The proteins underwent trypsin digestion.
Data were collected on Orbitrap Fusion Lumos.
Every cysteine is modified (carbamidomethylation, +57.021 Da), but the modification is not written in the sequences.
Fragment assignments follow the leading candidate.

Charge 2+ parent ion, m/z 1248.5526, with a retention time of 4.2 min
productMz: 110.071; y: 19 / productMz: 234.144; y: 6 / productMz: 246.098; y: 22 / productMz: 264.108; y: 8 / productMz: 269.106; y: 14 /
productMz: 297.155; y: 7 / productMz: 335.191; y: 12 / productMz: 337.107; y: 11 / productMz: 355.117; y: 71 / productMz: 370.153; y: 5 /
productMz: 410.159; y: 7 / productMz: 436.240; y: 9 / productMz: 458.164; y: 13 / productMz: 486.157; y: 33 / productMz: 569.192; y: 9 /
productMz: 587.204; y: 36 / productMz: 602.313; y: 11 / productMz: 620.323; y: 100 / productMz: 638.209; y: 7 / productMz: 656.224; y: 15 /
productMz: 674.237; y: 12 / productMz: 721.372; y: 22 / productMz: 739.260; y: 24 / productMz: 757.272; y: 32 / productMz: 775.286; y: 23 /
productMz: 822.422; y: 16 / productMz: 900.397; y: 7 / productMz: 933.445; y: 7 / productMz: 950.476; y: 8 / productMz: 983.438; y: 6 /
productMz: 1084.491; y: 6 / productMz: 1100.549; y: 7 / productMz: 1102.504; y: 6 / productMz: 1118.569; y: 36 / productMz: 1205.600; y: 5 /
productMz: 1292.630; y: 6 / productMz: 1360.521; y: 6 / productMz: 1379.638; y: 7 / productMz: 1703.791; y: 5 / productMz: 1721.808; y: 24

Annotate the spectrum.
110.071: immonium H
234.144: y2
269.106: HM internal
297.155: PAQ internal
335.191: y3
337.107: b3-H2O
355.117: b3
370.153: HMT internal
436.240: y4
458.164: a4
486.157: b4
569.192: b5-H2O
587.204: b5
602.313: y6-H2O
620.323: y6
656.224: b6-H2O
674.237: b6
721.372: y7
757.272: b7-H2O
775.286: b7
822.422: y8
933.445: y9-NH3
950.476: y9
1100.549: y11-H2O
1118.569: y11
1205.600: y12
1292.630: y13
1360.521: b14-H2O
1703.791: y18-H2O
1721.808: y18

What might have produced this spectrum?
GCHMTSTPGSTSSSPAQTTPSTTSK
How sure: high, 99%

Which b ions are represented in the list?
b3, b4, b5, b6 and b7.

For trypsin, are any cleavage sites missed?
No site was missed.